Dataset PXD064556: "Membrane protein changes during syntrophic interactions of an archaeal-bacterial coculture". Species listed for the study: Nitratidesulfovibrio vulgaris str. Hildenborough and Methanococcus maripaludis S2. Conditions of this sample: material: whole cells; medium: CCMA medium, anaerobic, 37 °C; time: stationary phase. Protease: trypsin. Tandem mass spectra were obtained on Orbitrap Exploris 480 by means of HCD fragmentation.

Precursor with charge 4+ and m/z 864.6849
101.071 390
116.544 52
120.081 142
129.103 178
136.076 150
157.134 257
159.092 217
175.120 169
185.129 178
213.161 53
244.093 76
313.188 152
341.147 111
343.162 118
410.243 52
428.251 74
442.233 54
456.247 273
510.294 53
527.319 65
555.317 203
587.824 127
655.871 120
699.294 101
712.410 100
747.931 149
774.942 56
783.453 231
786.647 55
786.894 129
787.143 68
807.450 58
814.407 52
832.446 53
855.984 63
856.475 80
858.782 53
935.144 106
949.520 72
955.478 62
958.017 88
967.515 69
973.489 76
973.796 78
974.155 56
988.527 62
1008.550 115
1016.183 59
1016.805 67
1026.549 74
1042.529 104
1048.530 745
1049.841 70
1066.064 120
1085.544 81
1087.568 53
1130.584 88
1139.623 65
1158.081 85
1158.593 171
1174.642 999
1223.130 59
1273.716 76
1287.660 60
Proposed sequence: ALQPGADGTAEWQDTWYAAIGQLPREDAIRR
Reliability: confident, 99%
Calculated mass: 3454.7018 Da | Error: +2.5 ppm | Source protein: Leucine-binding protein domain-containing protein (DVU_0810, Q72DW9) | Residues: 140-170 | Order not shown by the fragments: A1-L2, G5-A6, G8-A10, W12-Q13, W16-Y17, G21-R30
Labelled peaks: 1048.530 (y28^3); 101.071 (Imm-Q); 157.134 (a2); 783.453 (y14^2); 159.092 (Imm-W); 185.129 (b2); 175.120 (y1); 313.188 (b3); 136.076 (Imm-Y); 747.931 (y13^2); 786.894 (y28^4 M+1); 655.871 (y11^2); 1066.064 (y18^2); 1008.550 (y17^2); 341.147 (internal PGAD); 935.144 (y24^3); 712.410 (y12^2); 958.017 (y16^2); 856.475 (y15-NH3^2); 973.489 (y25^3); 949.520 (y16-NH3^2); 787.143 (y28^4 M+2); 855.984 (y15-H2O^2); 1287.660 (y21^2); 1223.130 (y20^2); 1016.183 (y27^3); 774.942 (y14-NH3^2); 786.647 (y28^4); 858.782 (y21^3); 410.243 (b4)
Apparently also in the isolation window: AGDVLVPQAAFAPFVAR, charge 2, m/z 864.99; its peaks: 244.093 (b3); 343.162 (b4); 456.247 (b5); 555.317 (b6); 1174.642 (y11); 1273.716 (y12)